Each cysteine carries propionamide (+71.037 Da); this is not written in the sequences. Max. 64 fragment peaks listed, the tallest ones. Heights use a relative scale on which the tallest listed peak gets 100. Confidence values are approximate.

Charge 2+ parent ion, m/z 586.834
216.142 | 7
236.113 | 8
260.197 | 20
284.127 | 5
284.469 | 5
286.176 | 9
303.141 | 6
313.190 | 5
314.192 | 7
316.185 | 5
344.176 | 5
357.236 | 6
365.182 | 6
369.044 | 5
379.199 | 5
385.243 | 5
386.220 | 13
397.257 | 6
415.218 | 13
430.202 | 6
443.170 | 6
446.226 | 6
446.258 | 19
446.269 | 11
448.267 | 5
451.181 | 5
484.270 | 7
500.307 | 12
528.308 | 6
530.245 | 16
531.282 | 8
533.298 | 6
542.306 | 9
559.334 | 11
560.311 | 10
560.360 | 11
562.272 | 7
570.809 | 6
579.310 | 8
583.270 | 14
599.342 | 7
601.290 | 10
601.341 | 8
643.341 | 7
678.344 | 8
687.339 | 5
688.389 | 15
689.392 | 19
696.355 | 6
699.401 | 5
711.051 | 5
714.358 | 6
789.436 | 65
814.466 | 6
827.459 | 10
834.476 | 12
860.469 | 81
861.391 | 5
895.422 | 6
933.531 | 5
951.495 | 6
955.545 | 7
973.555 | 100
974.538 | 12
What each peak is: {"260.197": "y2", "446.258": "y4", "688.389": "y6", "789.436": "y7", "860.469": "y8", "973.555": "y9", "313.190": "b3", "386.220": "y7-H2O++", "955.545": "y9-H2O", "542.306": "y10-H2O++", "286.176": "LAT internal", "415.218": "LATE internal"}
Interpretation: AQLATEIADIK [near certain, 99%]
PTMs: none
Chemical formula: C51H89N13O18
Calculated monoisotopic mass: 1171.6449 Da
Explained intensity: 48%
Bond coverage: 6 of 10
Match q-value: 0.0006
Source protein: Early endosome antigen 1 (EEA1, Q15075)
Location: 166-176
Taxon: Homo sapiens
Precursor neutral mass: 1171.653 Da
Order not shown by the fragments: A1-Q2, E6-I7, A8-D9, I10-K11

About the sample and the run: Sampled organism(s): Homo sapiens. Sample conditions: material: cerebral cortex; clinical group: Alzheimer disease; extract: sarkosyl-insoluble fraction. Enzyme: trypsin. These spectra were measured on timsTOF Pro.